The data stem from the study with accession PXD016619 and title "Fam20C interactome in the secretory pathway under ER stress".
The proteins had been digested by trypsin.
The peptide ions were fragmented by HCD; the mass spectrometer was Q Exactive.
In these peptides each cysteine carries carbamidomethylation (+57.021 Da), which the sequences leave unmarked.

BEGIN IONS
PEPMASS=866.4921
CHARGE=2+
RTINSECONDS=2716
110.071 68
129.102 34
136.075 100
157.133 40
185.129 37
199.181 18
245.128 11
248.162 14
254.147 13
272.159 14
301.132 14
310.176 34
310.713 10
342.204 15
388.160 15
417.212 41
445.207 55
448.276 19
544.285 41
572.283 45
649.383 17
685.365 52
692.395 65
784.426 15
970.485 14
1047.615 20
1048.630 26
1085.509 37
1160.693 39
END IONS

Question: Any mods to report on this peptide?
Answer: No, none.

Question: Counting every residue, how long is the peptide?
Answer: Number of residues: 15.

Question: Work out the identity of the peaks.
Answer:
  110.071 immonium H
  129.102 y(1)-H2O+
  136.075 immonium Y
  157.133 a(2)+
  185.129 b(2)+
  245.128 int PF
  248.162 y(2)+
  254.147 b(3)-H2O+
  272.159 b(3)+
  388.160 int SYH
  417.212 b(4)-H2O+
  448.276 y(4)+
  544.285 a(5)+
  572.283 b(5)+
  649.383 y(11)++
  685.365 b(6)+
  692.395 y(6)+
  784.426 b(7)+
  1047.615 y(9)+
  1160.693 y(10)+

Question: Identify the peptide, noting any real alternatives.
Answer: AISYHLVQKPFSLTK
Confidence: 99%
Alternatives: nothing close

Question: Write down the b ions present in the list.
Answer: b2, b3, b5, b6 and b7.

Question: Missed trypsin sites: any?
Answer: None present.

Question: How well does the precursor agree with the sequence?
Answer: The theoretical m/z is 866.4932, which gives an error of -1.3 ppm.

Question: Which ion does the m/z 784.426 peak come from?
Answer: Ion b(7)+ is the peak at m/z 784.426: the first 7 residues (AISYHLV), charge 1+.